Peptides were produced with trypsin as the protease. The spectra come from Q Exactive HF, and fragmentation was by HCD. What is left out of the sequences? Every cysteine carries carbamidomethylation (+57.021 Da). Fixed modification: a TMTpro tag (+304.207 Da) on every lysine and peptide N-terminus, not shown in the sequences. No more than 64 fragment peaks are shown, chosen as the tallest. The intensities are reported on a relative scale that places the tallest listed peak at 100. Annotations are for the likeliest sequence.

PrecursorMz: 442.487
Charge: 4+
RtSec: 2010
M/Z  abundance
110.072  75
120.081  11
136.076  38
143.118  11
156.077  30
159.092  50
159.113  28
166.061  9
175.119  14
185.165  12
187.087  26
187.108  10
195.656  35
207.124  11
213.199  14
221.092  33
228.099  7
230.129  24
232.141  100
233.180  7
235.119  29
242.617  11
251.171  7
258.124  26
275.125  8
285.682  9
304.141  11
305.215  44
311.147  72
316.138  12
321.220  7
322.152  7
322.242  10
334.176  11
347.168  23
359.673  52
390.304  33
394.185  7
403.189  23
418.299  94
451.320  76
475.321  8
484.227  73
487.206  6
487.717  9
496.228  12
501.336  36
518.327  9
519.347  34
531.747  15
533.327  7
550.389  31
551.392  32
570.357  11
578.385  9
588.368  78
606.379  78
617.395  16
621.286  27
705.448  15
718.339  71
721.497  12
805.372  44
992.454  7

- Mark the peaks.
  232.141	y2
418.299	b1
606.379	b3
588.368	b3-H2O
110.072	immonium H
484.227	y4
311.147	y5++
718.339	y6
359.673	y6++
159.092	immonium W
805.372	y7
305.215	whole tag
501.336	b2-H2O
519.347	b2
390.304	a1
235.119	PH internal
159.113	SV-CO internal
621.286	y5
258.124	AW internal
230.129	AW-CO internal
347.168	y3
403.189	y7++
531.747	y9++
705.448	b4
175.119	y1
496.228	y8++
242.617	y4++
304.141	SPH-H2O internal
207.124	PH-CO internal
187.108	SV internal
487.717	y8-NH3++
578.385	a3
275.125	HH internal
322.152	SPH internal
394.185	y7-H2O++
487.206	PHHD internal

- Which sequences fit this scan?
  ITSVAWSPHHDGR (prob. 0.99)

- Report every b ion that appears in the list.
  b1, b2, b3 and b4.

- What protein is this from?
  Gem-associated protein 5 (GEMIN5, Q8TEQ6), residues 642 to 654.

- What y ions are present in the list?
  y1, y2, y3, y4, y5, y6, y7, y8 and y9.